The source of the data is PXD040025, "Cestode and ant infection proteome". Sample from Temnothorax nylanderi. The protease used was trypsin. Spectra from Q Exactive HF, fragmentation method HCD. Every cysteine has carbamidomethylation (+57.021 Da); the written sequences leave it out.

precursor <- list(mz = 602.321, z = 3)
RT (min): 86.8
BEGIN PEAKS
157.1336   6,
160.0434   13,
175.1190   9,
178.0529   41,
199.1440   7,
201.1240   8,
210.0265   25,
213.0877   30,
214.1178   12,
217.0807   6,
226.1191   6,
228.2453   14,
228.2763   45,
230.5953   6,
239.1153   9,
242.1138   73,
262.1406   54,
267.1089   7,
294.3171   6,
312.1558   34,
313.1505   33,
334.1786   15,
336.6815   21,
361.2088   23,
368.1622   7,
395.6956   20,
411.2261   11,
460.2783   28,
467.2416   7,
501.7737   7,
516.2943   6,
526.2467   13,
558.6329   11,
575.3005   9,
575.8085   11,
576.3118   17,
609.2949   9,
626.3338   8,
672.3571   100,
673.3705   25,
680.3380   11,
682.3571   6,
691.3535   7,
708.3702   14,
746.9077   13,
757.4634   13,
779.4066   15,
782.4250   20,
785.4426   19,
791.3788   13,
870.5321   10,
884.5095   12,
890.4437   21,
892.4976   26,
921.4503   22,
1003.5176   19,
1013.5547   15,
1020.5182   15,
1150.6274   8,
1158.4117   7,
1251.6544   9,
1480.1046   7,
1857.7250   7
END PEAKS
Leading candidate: [+42.0106]-AQALQTHEVIPDVVDK
Chance of being right: 99%
Modified residues: acetylation on the N-terminus; Elemental formula: C79H129N21O27; Calculated monoisotopic mass: 1803.9367 Da; Backbone bonds with an ion: 12 of 15; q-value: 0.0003; Precursor neutral mass: 1803.941 Da
Fragment matches: {"199.1440": "int(VV)", "213.0877": "int(PD)", "214.1178": "a2", "239.1153": "int(TH)", "242.1138": "b2", "262.1406": "y2", "267.1089": "int(HE)", "312.1558": "int(PDV)", "313.1505": "b3", "336.6815": "y6²⁺", "361.2088": "y3", "411.2261": "int(PDVV)", "460.2783": "y4", "575.3005": "y5", "575.8085": "y10²⁺", "626.3338": "y11²⁺", "672.3571": "y6", "746.9077": "y13²⁺", "782.4250": "y14²⁺", "785.4426": "y7", "884.5095": "y8", "921.4503": "b8", "1013.5547": "y9", "1020.5182": "b9", "1251.6544": "y11"}